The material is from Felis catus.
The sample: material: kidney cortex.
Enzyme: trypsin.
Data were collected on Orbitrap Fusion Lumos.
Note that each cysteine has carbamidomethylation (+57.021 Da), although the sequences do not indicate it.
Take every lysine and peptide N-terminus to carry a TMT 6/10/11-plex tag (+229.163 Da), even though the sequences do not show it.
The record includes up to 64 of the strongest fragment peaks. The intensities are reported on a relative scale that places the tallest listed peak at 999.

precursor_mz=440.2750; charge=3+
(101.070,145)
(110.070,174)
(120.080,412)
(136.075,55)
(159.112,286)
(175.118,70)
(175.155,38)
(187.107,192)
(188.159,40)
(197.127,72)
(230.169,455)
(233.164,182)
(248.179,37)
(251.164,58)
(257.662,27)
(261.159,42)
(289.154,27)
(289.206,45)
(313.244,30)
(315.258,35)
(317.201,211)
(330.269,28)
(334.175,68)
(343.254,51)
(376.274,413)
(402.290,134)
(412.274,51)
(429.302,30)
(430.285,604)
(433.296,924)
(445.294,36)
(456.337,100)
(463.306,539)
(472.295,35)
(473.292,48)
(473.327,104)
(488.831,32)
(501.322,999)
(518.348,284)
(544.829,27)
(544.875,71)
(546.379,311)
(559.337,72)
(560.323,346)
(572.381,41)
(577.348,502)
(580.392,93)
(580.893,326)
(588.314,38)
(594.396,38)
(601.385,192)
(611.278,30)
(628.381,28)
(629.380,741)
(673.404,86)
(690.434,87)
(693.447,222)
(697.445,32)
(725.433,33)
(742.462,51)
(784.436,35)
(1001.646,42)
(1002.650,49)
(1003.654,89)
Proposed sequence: SIAQLNSK
Match confidence: near certain
Could also be: -
Chemical formula: C52[13C]8H105N13[15N]2O17; Calculated monoisotopic mass: 1317.8022 Da; Precursor mass error: +0.7 ppm; Matched intensity: 55%; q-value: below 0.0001; Protein: Neprilysin (MME, A0ABI7WS94); Protein positions: 186-193; Measured neutral mass: 1317.803 Da
Assigned peaks: [(101.070, "immonium Q"), (230.169, "cleaved tag"), (289.206, "a1"), (317.201, "b1"), (376.274, "y1"), (402.290, "a2"), (412.274, "b2-H2O"), (430.285, "b2"), (445.294, "y2-H2O"), (463.306, "y2"), (473.327, "a3"), (501.322, "b3"), (559.337, "y3-H2O"), (560.323, "y3-NH3"), (577.348, "y3"), (601.385, "a4"), (629.380, "b4"), (673.404, "y4-NH3"), (690.434, "y4"), (725.433, "b5-NH3"), (742.462, "b5")]